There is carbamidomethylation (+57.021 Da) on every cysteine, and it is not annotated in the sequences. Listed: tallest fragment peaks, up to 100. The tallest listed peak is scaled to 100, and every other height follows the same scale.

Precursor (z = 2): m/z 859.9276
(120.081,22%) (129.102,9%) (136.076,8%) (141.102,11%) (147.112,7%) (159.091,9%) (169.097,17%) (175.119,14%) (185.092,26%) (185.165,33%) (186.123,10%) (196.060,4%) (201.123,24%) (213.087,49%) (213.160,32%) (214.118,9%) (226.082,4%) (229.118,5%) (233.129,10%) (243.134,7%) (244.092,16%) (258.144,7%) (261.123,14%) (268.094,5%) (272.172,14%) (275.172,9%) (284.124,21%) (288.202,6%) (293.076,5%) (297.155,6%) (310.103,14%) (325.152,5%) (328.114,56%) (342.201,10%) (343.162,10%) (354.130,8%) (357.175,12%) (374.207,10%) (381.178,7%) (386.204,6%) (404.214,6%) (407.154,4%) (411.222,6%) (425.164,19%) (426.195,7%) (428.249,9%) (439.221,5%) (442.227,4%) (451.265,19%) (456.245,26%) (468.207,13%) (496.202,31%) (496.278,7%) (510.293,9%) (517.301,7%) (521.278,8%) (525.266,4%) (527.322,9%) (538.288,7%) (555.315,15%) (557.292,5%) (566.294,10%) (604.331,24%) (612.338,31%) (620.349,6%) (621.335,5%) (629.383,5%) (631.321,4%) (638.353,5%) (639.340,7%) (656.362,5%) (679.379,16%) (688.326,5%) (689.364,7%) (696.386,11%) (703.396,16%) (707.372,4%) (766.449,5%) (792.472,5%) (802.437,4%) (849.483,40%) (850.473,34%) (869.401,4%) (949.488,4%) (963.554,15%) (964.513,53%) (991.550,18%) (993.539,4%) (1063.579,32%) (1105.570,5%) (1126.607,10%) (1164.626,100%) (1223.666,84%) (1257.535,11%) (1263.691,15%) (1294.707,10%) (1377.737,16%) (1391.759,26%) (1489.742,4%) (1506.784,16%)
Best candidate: DPDPAPYLFVSLEQK
Probability correct: 90%
Alternative assignments: nothing close
Formula: C80H119N17O25 | Monoisotopic mass: 1717.8563 Da | Mass error: -9.1 ppm | Cleavages seen: 13 of 14 | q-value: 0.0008 | Observed mass: 1717.841 Da
Fragment assignments:
120.081: Imm-F
129.102: y1-H2O
136.076: Imm-Y
147.112: y1
185.092: a2
213.087: b2
258.144: y2-NH3
275.172: y2
284.124: int. DPA
310.103: b3-H2O
328.114: b3
374.207: int. PYL
381.178: int. PDPA
386.204: y3-H2O
404.214: y3
407.154: b4-H2O
425.164: b4
468.207: a5
496.202: b5
517.301: y4
521.278: int. PYLF
604.331: y5
612.338: y10^2
639.340: y11-NH3^2
689.364: int. PAPYLF
696.386: y12^2
703.396: y6
707.372: int. PYLFVS
850.473: y7
869.401: b8
963.554: y8
1126.607: y9
1223.666: y10
1294.707: y11
1391.759: y12
1489.742: y13-NH3
1506.784: y13

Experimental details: Source species: Psylliodes chrysocephalus. Conditions of this sample: material: whole body, adult females (pool of 4). Protein digestion was performed with trypsin. Fragmentation by HCD; spectra measured on Q Exactive.